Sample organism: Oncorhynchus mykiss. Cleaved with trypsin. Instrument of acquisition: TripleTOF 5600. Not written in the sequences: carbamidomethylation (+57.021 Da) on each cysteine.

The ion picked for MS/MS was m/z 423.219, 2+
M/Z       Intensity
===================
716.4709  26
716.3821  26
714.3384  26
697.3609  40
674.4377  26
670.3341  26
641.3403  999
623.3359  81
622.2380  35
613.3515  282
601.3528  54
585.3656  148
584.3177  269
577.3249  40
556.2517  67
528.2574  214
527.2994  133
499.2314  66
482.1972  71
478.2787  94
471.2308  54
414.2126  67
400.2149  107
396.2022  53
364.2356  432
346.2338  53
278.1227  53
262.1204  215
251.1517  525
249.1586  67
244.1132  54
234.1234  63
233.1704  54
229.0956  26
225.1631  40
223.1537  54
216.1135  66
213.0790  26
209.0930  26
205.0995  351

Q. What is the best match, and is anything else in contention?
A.
* IHLYGGW (0.98)

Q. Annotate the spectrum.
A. 641.3403 = b6 | 251.1517 = b2 | 364.2356 = b3 | 205.0995 = y1 | 613.3515 = a6 | 584.3177 = b5 | 262.1204 = y2 | 527.2994 = b4 | 623.3359 = b6-18 | 482.1972 = y4 | 414.2126 = precursor-18(2+) | 223.1537 = a2